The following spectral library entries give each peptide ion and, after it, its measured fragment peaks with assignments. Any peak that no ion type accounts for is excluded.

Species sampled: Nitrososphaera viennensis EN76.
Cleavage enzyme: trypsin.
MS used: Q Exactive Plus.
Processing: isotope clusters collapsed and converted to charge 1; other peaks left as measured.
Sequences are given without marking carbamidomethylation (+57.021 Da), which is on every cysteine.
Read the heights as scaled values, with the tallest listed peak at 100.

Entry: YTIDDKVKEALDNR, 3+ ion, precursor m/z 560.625
<pre>
136.076 | 100% <imm Y>,
175.120 | 3% <y1>,
187.144 | 13% <internal-TI-CO>,
215.140 | 2% <internal-TI>,
237.123 | 37% <a2>,
244.130 | 4% <internal-DK>,
247.108 | 4% <b2-H2O>,
265.118 | 18% <b2>,
289.162 | 51% <y2>,
343.198 | 1% <internal-DKV>,
404.189 | 10% <y3>,
458.224 | 5% <internal-DDKV>,
536.806 | 3% <y9^2>,
588.311 | 10% <y5>,
594.324 | 7% <y10^2>,
642.839 | 2% <y11-H2O^2>,
708.376 | 18% <y12^2>,
717.354 | 18% <y6>,
845.453 | 26% <y7>,
944.516 | 7% <y8>,
1302.671 | 9% <y11>,
1516.795 | 20% <y13>
</pre>
Probability correct: 99%

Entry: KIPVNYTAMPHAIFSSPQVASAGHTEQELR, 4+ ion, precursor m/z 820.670
<pre>
225.160 | 5% <b2-NH3>,
226.118 | 31% <internal-PQ>,
235.119 | 27% <internal-PH>,
242.187 | 36% <b2>,
288.203 | 43% <y2>,
311.172 | 41% <internal-PVN>,
456.730 | 11% <y7^2>,
474.236 | 15% <internal-PVNY>,
646.320 | 34% <internal-PVNYTA>,
674.345 | 17% <y5>,
718.893 | 5% <b13^2>,
775.392 | 36% <y6>,
805.391 | 9% <y15^2>,
912.450 | 25% <y7>,
969.478 | 87% <y8>,
1013.503 | 6% <y28^3>,
1018.538 | 18% <b9>,
1040.508 | 32% <y9>,
1127.545 | 98% <y10>,
1198.582 | 100% <y11>,
1252.646 | 13% <b11>,
1297.643 | 22% <y12>,
1323.687 | 25% <b12>,
1522.759 | 92% <y14>,
1696.823 | 27% <y16>,
1843.892 | 43% <y17>,
1956.977 | 28% <y18>,
2028.022 | 43% <y19>,
2262.118 | 71% <y21>
</pre>
Probability correct: 99%